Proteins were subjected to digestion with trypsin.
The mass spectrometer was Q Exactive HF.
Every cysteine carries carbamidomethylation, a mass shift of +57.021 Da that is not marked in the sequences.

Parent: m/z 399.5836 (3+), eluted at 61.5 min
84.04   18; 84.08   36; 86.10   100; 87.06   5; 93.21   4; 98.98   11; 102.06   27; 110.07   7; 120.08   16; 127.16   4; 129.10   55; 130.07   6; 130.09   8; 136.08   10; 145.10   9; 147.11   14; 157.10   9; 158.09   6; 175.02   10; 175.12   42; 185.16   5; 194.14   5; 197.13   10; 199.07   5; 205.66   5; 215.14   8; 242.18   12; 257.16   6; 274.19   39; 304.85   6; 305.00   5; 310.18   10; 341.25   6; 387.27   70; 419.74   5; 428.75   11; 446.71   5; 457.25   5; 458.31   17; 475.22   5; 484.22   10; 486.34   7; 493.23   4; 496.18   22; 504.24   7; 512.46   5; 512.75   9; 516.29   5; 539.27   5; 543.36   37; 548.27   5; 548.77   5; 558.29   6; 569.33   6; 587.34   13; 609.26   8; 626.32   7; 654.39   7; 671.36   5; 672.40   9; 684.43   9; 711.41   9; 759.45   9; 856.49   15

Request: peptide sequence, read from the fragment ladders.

The precursor is at m/z 399.5836, its charge is 3+, and its neutral mass is 1195.729 Da.

We read the y series from the C-terminus, starting from water plus a proton (19.018):
y1 175.12: +156.10 = R
y2 274.19: +99.07 = V
y3 387.27: +113.08 = L/I
y4 486.34: +99.07 = V
y5 543.36: +57.02 = G
y6 672.40: +129.04 = E
y7 759.45: +87.05 = S
y8 856.49: +97.04 = P
Subtract the last y ion from the whole peptide (MH+): 340.25 = a stretch that the mass alone does not identify

b series, read from the N-terminus, starting from a proton (1.007):
b2 242.18: +241.17 = tentatively K + L/I, order unknown
b3 341.25: +99.07 = V
b 654.39: +313.14 = a stretch that the mass alone does not identify
b 711.41: +57.02 = G

Sequence with mass gaps: [241.17]VPSEGVLVR. Mass does not tell L from I, so L stands for either.

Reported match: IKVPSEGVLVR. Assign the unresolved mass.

- IK: calculated 241.179, observed 241.17
Its calculated mass is 1195.729 Da, and the precursor gives 1195.729.

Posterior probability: 99%
Identified fragments: 86.10 [imm L/I], 387.27 [y3+], 129.10 [int. GV-CO], 175.12 [y1+], 274.19 [y2+], 543.36 [y5+], 84.08 [imm K-NH3], 102.06 [imm E], 84.04 [imm E-H2O], 856.49 [y8+], 242.18 [b2+], 428.75 [y8++], 197.13 [int. VP], 711.41 [b7+], 759.45 [y7+], 672.40 [y6+], 157.10 [int. GV], 654.39 [b6+], 486.34 [y4+], 158.09 [y1-NH3+], 257.16 [y2-NH3+], 341.25 [b3+], 194.14 [y3++], 419.74 [y8-H2O++]